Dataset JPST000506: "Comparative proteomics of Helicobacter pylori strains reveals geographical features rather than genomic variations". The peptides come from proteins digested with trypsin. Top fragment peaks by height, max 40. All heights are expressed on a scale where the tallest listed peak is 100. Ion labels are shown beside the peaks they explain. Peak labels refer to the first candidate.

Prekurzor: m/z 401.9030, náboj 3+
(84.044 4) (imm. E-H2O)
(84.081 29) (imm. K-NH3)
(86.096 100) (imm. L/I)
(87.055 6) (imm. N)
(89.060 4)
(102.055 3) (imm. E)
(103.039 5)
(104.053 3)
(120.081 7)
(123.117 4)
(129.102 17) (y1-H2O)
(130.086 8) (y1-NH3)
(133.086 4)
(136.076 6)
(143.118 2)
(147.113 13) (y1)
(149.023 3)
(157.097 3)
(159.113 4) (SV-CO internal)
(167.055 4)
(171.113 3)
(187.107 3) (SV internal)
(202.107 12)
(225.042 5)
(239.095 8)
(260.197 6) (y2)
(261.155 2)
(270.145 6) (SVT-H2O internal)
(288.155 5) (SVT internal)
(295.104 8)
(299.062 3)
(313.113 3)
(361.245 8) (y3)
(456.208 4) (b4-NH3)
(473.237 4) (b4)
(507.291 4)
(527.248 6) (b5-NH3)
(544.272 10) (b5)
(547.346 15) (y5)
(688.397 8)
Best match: KTENALSVTLK (confidence 0.50); KTENAISVTLK (confidence 0.50)